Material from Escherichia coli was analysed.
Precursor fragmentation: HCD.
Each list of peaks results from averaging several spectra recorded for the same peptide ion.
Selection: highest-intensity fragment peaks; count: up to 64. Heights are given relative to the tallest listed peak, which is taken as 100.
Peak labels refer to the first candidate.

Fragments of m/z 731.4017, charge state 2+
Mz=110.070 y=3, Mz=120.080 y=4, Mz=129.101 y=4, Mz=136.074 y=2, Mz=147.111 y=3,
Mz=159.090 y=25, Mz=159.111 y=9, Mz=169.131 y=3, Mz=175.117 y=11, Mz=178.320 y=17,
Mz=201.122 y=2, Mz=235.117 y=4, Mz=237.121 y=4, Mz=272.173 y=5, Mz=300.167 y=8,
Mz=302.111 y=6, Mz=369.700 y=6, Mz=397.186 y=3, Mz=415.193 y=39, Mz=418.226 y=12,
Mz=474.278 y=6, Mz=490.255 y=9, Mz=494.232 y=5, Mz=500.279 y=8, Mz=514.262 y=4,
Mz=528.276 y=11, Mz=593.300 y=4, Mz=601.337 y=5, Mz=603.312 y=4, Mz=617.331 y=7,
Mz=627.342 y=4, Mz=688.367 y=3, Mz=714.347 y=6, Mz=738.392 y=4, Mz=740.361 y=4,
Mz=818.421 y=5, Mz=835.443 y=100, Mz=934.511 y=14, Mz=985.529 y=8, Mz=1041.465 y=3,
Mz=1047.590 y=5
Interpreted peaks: 110.070 immonium H, 159.090 immonium W, 175.117 y1+, 201.122 a2+, 235.117 internal PH, 272.173 internal WL-CO, 300.167 internal WL, 302.111 internal DW, 369.700 y6++, 397.186 b3-H2O+, 415.193 b3+, 418.226 y7++, 500.279 a4+, 514.262 internal DWLV, 528.276 b4+, 601.337 y5+, 627.342 b5+, 738.392 y6+, 818.421 y7-NH3+, 835.443 y7+, 934.511 y8+, 1047.590 y9+
Potential peptides:
1) LDWLVPHQANLR [very high]
Modifications: none
Explained intensity: 73%
Source protein: Beta-ketoacyl-[acyl-carrier-protein] synthase III (fabH, P0A6R0)
Protein positions: 238-249
Residues whose order the peaks leave open: L1-W3, Q8-L11